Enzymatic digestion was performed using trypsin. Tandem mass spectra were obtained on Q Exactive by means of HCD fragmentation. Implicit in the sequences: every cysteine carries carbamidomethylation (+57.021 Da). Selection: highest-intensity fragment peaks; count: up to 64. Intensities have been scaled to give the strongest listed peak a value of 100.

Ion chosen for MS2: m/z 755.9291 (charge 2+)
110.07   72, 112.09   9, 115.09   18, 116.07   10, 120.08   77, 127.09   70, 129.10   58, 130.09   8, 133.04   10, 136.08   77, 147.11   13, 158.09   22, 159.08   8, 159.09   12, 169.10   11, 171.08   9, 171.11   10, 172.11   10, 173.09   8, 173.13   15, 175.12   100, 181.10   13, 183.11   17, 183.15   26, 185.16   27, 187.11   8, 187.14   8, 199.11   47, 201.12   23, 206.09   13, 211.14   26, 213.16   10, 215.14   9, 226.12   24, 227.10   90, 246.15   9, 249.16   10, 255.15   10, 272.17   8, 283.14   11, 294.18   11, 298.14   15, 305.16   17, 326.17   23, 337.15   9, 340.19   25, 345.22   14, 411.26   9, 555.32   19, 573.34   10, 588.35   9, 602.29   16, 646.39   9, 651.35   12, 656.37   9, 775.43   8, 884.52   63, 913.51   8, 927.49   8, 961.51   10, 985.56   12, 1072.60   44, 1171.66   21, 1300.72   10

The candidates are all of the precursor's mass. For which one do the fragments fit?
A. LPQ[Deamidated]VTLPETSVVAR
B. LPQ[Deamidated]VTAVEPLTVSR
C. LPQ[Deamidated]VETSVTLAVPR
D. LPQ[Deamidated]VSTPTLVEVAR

Answer: D, LPQ[Deamidated]VSTPTLVEVAR. Compare the matched b and y ions: 8 for A, 6 for B, 7 for C and 11 for D.

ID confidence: high, 99%
Assignments: 175.12 = y1, 246.15 = y2, 345.22 = y3, 573.34 = y5, 884.52 = y8, 985.56 = y9, 1072.60 = y10, 1171.66 = y11, 1300.72 = y12, 211.14 = b2, 340.19 = b3, 158.09 = y1-NH3, 555.32 = y5-H2O, 183.15 = a2, 326.17 = internal PQ[Deamidated]V, 112.09 = Imm-R-NH3